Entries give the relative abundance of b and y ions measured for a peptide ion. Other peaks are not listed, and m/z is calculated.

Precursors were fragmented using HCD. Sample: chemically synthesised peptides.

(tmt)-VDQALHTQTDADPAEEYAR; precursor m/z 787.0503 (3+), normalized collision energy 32
• {835.394, 100} (y7)
• {756.445, 68} (b5)
• {643.361, 35} (b4)
• {762.878, 33} (b12 2+)
• {447.256, 32} (b6 2+)
• {497.780, 26} (b7 2+)
• {669.846, 18} (b10 2+)
• {1237.533, 17} (y11)
• {561.809, 15} (b8 2+)
• {444.266, 14} (b2)
• {1021.458, 12} (y9)
• {1136.485, 11} (y10)
• {893.504, 10} (b6)
• {1466.639, 10} (y13)
• {572.324, 9} (b3)
• {950.421, 9} (y8)
• {175.119, 8} (y1)
• {538.262, 8} (y4)
• {1365.592, 8} (y12)
• {409.219, 7} (y3)
• {802.353, 7} (y14 2+)
• {705.365, 6} (b11 2+)
• {612.333, 5} (b9 2+)
• {329.239, 3} (b1)
• {418.201, 3} (y7 2+)
• {667.305, 3} (y5)
• {246.156, 2} (y2)
• {738.342, 2} (y6)
• {846.923, 2} (b14 2+)
• {911.444, 2} (b15 2+)
• {975.966, 2} (b16 2+)
• {994.552, 2} (b7)
• {1603.698, 1} (y14)

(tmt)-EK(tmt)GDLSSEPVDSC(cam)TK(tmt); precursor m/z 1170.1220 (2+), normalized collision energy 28
• {724.386, 100} (y4)
• {888.519, 59} (b4)
• {1035.534, 57} (y7)
• {1615.858, 53} (b11)
• {1304.710, 47} (b8)
• {1451.725, 33} (y11)
• {991.019, 24} (y14 2+)
• {376.276, 19} (y1)
• {839.413, 17} (y5)
• {477.323, 13} (y2)
• {1001.603, 12} (b5)
• {1338.641, 12} (y10)
• {716.471, 11} (b2)
• {637.354, 9} (y3)
• {808.433, 9} (b11 2+)
• {1088.635, 9} (b6)
• {1251.609, 8} (y9)
• {1500.831, 8} (b10)
• {1175.667, 7} (b7)
• {1623.773, 7} (y13)
• {359.213, 6} (b1)
• {773.492, 6} (b3)
• {1164.577, 6} (y8)
• {652.859, 4} (b8 2+)
• {982.488, 3} (b14 2+)
• {1963.968, 3} (b14)
• {1981.031, 3} (y14)
• {851.949, 2} (b12 2+)
• {938.481, 2} (y6)
• {1566.752, 2} (y12)
• {1702.890, 2} (b12)
• {701.385, 1} (b9 2+)
• {931.964, 1} (b13 2+)
• {1401.763, 1} (b9)
• {1862.921, 1} (b13)

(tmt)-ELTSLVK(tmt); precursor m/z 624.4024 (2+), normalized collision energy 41
• {359.213, 100} (b1)
• {376.276, 86} (y1)
• {660.377, 60} (b4)
• {472.297, 51} (b2)
• {475.344, 44} (y2)
• {773.461, 43} (b5)
• {573.345, 38} (b3)
• {675.460, 29} (y4)
• {776.508, 28} (y5)
• {872.529, 22} (b6)
• {889.592, 17} (y6)
• {588.428, 16} (y3)

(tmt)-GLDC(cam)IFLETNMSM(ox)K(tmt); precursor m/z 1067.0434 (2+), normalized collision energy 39
• {515.303, 100} (b3)
• {675.333, 55} (b4)
• {376.276, 42} (y1)
• {935.486, 41} (b6)
• {788.417, 38} (b5)
• {1048.570, 24} (b7)
• {287.192, 23} (b1)
• {400.276, 22} (b2)
• {1177.612, 16} (b8)
• {1392.703, 6} (b10)
• {610.343, 4} (y3)
• {1278.660, 4} (b9)
• {956.474, 3} (y6)
• {523.311, 2} (y2)
• {741.384, 2} (y4)
• {855.427, 2} (y5)
• {1523.744, 2} (b11)

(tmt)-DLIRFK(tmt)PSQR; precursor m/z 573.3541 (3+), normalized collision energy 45
• {175.119, 100} (y1)
• {345.197, 63} (b1)
• {458.281, 46} (b2)
• {487.262, 26} (y4)
• {687.433, 19} (y9 2+)
• {571.365, 18} (b3)
• {874.535, 13} (b5)
• {991.589, 12} (y6)
• {303.178, 8} (y2)
• {496.298, 7} (y6 2+)
• {616.400, 5} (b6 2+)
• {844.520, 5} (y5)
• {364.237, 4} (b4 2+)
• {390.210, 4} (y3)
• {574.349, 4} (y7 2+)
• {630.891, 4} (y8 2+)

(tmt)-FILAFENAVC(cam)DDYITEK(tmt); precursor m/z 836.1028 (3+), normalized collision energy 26
• {606.366, 100} (y3)
• {1234.703, 45} (b9)
• {719.450, 42} (y4)
• {1272.598, 40} (y8)
• {376.276, 37} (y1)
• {1135.635, 37} (b8)
• {505.318, 28} (y2)
• {674.444, 27} (b4)
• {821.512, 21} (b5)
• {950.555, 20} (b6)
• {1112.567, 16} (y7)
• {603.407, 12} (b3)
• {882.513, 11} (y5)
• {997.540, 11} (y6)
• {1064.598, 10} (b7)
• {636.803, 7} (y8 2+)
• {1371.666, 7} (y9)
• {1624.788, 5} (b12)

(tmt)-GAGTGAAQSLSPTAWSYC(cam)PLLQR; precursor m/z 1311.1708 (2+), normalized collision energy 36
• {1491.741, 100} (y12)
• {930.484, 72} (b9)
• {644.357, 70} (b6)
• {715.394, 63} (b7)
• {1578.773, 63} (y13)
• {1130.600, 61} (b11)
• {843.452, 58} (b8)
• {1043.568, 49} (b10)
• {1036.524, 39} (y8)
• {1222.604, 39} (y9)
• {573.319, 37} (b5)
• {1293.641, 34} (y10)
• {626.398, 31} (y5)
• {175.119, 27} (y1)
• {287.192, 24} (b1)
• {358.229, 24} (b2)
• {786.429, 24} (y6)
• {516.298, 22} (b4)
• {1778.889, 22} (y15)
• {1328.701, 19} (b13)
• {1399.738, 19} (b14)
• {1691.857, 19} (y14)
• {949.492, 18} (y7)
• {415.250, 16} (b3)
• {1977.985, 15} (y17)

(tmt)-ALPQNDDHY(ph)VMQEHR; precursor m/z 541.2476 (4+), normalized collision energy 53
• {301.207, 100} (b1)
• {414.291, 73} (b2)
• {175.119, 38} (y1)
• {312.178, 20} (y2)
• {441.220, 4} (y3)
• {569.279, 3} (y4)
• {700.320, 3} (y5)
• {799.388, 3} (y6)
• {560.783, 2} (b8 2+)
• {639.403, 2} (b4)
• {983.500, 2} (b7)
• {156.593, 1} (y2 2+)

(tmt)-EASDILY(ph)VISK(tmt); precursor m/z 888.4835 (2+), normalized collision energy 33
• {632.309, 100} (b4)
• {376.276, 64} (y1)
• {463.308, 58} (y2)
• {1144.658, 39} (y7)
• {359.213, 38} (b1)
• {745.393, 36} (b5)
• {858.477, 30} (b6)
• {576.392, 29} (y3)
• {430.250, 27} (b2)
• {1031.574, 26} (y6)
• {675.460, 24} (y4)
• {1101.507, 24} (b7)
• {918.490, 23} (y5)
• {1200.575, 23} (b8)
• {1313.659, 17} (b9)
• {517.282, 15} (b3)
• {1417.754, 15} (y10)
• {1346.717, 12} (y9)
• {1259.685, 10} (y8)
• {1400.691, 4} (b10)

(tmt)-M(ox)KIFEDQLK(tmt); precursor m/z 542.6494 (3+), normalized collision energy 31
• {376.276, 100} (y1)
• {309.696, 77} (b3 2+)
• {489.360, 72} (y2)
• {505.301, 63} (b2)
• {732.445, 50} (y4)
• {618.385, 42} (b3)
• {861.488, 35} (y5)
• {617.418, 30} (y3)
• {1008.556, 23} (y6)
• {253.154, 11} (b2 2+)
• {765.453, 11} (b4)
• {447.751, 10} (b5 2+)
• {383.230, 7} (b4 2+)
• {894.496, 7} (b5)
• {569.294, 6} (b7 2+)
• {504.782, 4} (y6 2+)
• {431.248, 2} (y5 2+)
• {625.371, 2} (y8 2+)
• {625.836, 2} (b8 2+)
• {1137.581, 2} (b7)
• {245.184, 1} (y2 2+)

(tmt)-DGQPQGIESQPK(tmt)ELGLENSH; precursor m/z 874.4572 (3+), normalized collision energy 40
• {156.077, 100} (y1)
• {530.277, 92} (b3)
• {812.410, 26} (b6)
• {243.109, 25} (y2)
• {345.197, 25} (b1)
• {402.219, 19} (b2)
• {755.389, 15} (b5)
• {925.494, 10} (b7)
• {1054.537, 9} (b8)
• {357.152, 6} (y3)
• {862.473, 6} (b12 2+)
• {926.994, 6} (b13 2+)
• {1012.047, 6} (b15 2+)
• {627.330, 5} (b4)
• {1141.569, 5} (b9)
• {1269.627, 5} (b10)
• {983.536, 4} (b14 2+)
• {1352.737, 4} (y10)
• {486.194, 3} (y4)
• {656.300, 3} (y6)
• {784.418, 3} (y12 2+)
• {769.384, 2} (y7)